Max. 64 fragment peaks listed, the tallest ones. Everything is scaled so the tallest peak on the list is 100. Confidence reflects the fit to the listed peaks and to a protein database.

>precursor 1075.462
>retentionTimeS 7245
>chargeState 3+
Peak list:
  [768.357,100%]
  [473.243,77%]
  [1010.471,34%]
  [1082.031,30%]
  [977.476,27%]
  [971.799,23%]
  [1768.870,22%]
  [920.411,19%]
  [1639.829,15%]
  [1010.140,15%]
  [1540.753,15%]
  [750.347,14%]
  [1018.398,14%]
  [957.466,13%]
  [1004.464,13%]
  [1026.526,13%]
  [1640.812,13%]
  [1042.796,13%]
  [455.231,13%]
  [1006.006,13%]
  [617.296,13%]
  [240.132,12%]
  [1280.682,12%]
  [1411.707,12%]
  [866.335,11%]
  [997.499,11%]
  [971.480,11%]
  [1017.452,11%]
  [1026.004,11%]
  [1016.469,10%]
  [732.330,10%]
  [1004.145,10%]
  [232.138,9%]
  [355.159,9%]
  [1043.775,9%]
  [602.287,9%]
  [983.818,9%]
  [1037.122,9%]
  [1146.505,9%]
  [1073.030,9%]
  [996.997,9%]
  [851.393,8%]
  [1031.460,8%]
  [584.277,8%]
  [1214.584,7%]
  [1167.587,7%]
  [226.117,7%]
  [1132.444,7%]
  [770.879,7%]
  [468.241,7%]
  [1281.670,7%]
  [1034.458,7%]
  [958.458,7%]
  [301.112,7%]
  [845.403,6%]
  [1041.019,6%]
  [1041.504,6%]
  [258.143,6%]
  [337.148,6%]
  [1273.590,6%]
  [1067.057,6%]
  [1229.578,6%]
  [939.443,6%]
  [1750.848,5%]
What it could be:
#1 EAATLEGERPLLMEVEKNS[Phospho]T[Phospho]PS[Phospho]EPGSGR (likely)
Fragment annotation: 232.138 [y2], 240.132 [int EK-18], 258.143 [int EK], 355.159 [b4-18], 455.231 [y5-18], 468.241 [b5-18], 473.243 [y5], 584.277 [y6-18], 602.287 [y6], 768.357 [y8-98], 770.879 [b14^2], 866.335 [y8], 939.443 [b9-18], 957.466 [b9], 996.997 [b18-18^2], 997.499 [b18-17^2], 1006.006 [b18^2], 1042.796 [prec-98^3], 1167.587 [b11], 1280.682 [b12], 1411.707 [b13], 1540.753 [b14], 1639.829 [b15], 1750.848 [b16-18], 1768.870 [b16]

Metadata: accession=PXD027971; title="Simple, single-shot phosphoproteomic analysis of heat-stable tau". The study covers Macaca mulatta and Rattus norvegicus. The sample: material: dorsolateral prefrontal cortex; time: 25.3 years of age; age group: aged; extract: heat-stable fraction, TiO2 phosphopeptide enrichment. Enzyme used for proteolysis: trypsin. The peptides were measured on Q Exactive.